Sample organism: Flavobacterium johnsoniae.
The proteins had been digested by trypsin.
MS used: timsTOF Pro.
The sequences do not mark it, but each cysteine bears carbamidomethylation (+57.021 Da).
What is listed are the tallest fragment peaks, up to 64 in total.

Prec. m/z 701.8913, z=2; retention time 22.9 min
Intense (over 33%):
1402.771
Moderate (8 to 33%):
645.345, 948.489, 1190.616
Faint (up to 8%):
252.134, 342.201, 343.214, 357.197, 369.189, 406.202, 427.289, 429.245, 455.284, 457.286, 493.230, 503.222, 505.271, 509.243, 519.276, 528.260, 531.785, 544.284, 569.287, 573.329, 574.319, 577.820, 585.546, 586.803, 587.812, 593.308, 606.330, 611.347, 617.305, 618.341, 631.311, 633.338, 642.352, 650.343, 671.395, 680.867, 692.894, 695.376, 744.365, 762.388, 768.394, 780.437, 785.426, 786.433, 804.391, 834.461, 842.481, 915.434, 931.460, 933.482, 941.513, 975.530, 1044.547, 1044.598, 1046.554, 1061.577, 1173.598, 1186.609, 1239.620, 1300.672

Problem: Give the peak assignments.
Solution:
mz,ion
429.245,y4
785.426,y7 +NKN
948.489,y8 +Y
1061.577,y9 +I
1190.616,y10 +E
645.345,y11++ +V
342.201,b3 +LVE
455.284,b4 +I
618.341,b5 +Y
593.308,b10++
768.394,y7-NH3
931.460,y8-NH3
1044.547,y9-NH3
1173.598,y10-NH3
586.803,y10-H2O++
842.481,b7-H2O
1239.620,b11-NH3
427.289,a4
1402.771,precursor

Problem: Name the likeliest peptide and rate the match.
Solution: LVEIYNKNPNAK
Match probability: 0.99